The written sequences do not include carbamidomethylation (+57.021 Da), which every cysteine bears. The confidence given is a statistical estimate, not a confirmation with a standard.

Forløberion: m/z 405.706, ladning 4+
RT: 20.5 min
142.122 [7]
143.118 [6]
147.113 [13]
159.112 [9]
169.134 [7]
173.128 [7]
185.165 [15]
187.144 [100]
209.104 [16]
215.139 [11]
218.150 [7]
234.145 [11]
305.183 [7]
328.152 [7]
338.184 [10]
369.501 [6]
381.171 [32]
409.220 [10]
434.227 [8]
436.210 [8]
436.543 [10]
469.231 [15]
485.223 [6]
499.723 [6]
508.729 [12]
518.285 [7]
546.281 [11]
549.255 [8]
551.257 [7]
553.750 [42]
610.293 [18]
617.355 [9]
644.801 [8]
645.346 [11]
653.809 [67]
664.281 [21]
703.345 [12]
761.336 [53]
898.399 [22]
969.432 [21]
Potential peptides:
1. TIVSIHAHPDDEASK	99%
Molecular formula: C69H110N20O25 | Theoretical neutral mass: 1618.7951 Da | Explained intensity: 81% | Backbone bonds with an ion: 13 of 14 | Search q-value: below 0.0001 | Source protein: Mycothiol S-conjugate amidase (mca1, A0A0D8FYB5) | Measured neutral mass: 1618.795 Da | Residues whose order the peaks leave open: T1-I2
Marked peaks:
147.11 y1
187.14 a2
209.10 y4-NH3++
215.14 b2
234.15 y2
305.18 y3
338.18 int. SIH
369.50 y10+++
381.17 y7++
409.22 int. SIHA
434.23 y4
436.21 y12+++
436.54 y12+++ iso1
469.23 y13+++
485.22 y9++
549.26 y5
553.75 y10++
610.29 y11++
644.80 y12-H2O++
653.81 y12++
664.28 y6
703.35 y13++
761.34 y7
898.40 y8
969.43 y9

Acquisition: Sample: Ferrimicrobium acidiphilum DSM 19497. Peptides were produced with trypsin as the protease. The fragmentation method was HCD, and the measurements were made on Orbitrap Fusion.